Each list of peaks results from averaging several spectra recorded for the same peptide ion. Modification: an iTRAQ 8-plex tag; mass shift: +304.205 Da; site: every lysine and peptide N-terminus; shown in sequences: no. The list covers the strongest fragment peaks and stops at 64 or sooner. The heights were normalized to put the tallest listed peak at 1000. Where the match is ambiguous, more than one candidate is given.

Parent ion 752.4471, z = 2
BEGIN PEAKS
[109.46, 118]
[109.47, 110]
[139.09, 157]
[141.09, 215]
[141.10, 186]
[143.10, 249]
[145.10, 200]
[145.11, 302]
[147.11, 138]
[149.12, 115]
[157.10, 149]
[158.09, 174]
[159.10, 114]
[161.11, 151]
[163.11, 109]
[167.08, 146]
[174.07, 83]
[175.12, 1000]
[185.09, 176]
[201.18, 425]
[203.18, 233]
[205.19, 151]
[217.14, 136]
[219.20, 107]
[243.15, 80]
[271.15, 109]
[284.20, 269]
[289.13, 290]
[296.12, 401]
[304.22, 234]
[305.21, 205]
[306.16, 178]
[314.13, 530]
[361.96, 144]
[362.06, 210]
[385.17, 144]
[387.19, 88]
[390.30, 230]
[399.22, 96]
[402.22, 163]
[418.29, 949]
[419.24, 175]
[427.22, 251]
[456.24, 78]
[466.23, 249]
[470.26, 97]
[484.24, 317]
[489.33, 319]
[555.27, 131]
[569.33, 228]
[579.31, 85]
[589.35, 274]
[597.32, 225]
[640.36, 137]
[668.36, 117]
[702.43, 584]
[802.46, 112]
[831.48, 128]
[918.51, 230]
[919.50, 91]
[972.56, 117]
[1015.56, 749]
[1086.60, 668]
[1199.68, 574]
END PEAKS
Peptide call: IAPSELGILMR
How sure: 0.99
Modifications: only the fixed ones
Molecular formula: C60[13C]7H118N17[15N]O18S
Calculated monoisotopic mass: 1502.8797 Da
Cleavages seen: 10 of 10
Order not fixed by the main ion series: none
Fragment ions:
* 175.12 = y1
* 306.16 = y2
* 419.24 = y3
* 589.35 = y5
* 702.43 = y6
* 831.48 = y7
* 918.51 = y8
* 1015.56 = y9
* 1086.60 = y10
* 418.29 = b1
* 489.33 = b2
* 802.46 = b5
* 972.56 = b7
* 158.09 = y1-17
* 289.13 = y2-17
* 402.22 = y3-17
* 390.30 = a1
* 157.10 = int. PS-28
* 167.08 = int. PS-18
* 185.09 = int. PS
* 284.20 = int. LGI
* 296.12 = int. PSE-18
* 314.13 = int. PSE
* 385.17 = int. APSE
* 387.19 = int. SELG
* 427.22 = int. PSEL
* 484.24 = int. PSELG
* 597.32 = int. PSELGI
* 305.21 = whole tag
* 919.50 = y8 iso1

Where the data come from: The biological source of the sample is Arabidopsis thaliana. Peptide fragmentation: HCD.